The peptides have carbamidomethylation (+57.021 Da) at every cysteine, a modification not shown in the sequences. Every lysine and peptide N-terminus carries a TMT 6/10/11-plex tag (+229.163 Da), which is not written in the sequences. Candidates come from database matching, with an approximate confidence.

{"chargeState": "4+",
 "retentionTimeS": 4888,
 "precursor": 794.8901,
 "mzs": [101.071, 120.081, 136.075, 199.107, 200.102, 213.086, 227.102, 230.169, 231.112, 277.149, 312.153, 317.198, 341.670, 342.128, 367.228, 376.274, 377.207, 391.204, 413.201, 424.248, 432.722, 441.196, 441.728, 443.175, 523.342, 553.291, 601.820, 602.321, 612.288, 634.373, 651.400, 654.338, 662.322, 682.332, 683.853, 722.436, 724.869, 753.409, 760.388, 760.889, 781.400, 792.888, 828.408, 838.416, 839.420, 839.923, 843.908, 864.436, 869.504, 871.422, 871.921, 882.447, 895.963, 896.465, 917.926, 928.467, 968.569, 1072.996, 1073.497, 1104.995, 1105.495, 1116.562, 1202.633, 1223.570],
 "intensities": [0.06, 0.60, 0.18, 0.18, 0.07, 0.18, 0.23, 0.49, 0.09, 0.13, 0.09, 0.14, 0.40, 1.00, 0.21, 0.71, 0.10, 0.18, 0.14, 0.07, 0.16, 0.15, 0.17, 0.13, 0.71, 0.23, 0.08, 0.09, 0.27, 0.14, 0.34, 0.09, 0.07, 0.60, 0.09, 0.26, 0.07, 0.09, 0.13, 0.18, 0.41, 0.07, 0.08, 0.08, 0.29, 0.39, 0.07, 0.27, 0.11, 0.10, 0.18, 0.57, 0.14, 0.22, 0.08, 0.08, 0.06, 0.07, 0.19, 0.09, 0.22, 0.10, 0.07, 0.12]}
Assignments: 376.27 y1 +K; 523.34 y2 +F; 651.40 y3 +Q; 722.44 y4 +A; 869.50 y5 +F; 968.57 y6 +V; 1202.63 y8 +PD[Cation:Na]; 601.82 y8++; 871.42 y13++; 367.23 b1 +H; 424.25 b2 +G; 553.29 b3 +E; 277.15 b3++; 682.33 b4 +E; 341.67 b4++; 781.40 b5 +V; 391.20 b5++; 882.45 b6 +T; 441.73 b6++; 1223.57 b9 +PED; 612.29 b9++; 1105.00 b18++; 634.37 y3-NH3; 839.42 y13-CH4SO++; 864.44 b6-H2O; 432.72 b6-H2O++; 654.34 a4; 753.41 a5; 199.11 int. TP; 200.10 int. AQ; 227.10 int. PE; 342.13 int. PED; 441.20 int. PEDV; 443.18 int. TPED; 101.07 Q immonium; 120.08 F immonium; 136.08 Y immonium; 230.17 tag ion; 602.32 y8++ isotope; 839.92 y13-CH4SO++ isotope; 871.92 y13++ isotope; 1105.50 b18++ isotope
Leading candidate: HGEEVTPEDVLSAAM[Oxidation]YPDVFAQFK plus a sodium ion in place of a proton (+21.982 Da), site not determined (90%)

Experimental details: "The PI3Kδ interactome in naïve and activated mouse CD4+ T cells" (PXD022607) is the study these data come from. Species sampled: Mus musculus. The sample: material: CD4+ T cell blasts; extract: streptavidin affinity purification; mixed: p110δ-AviTag vs control pull-down, unstimulated vs TCR-stimulated. The sample was digested using trypsin. Acquired on Q Exactive Plus with HCD.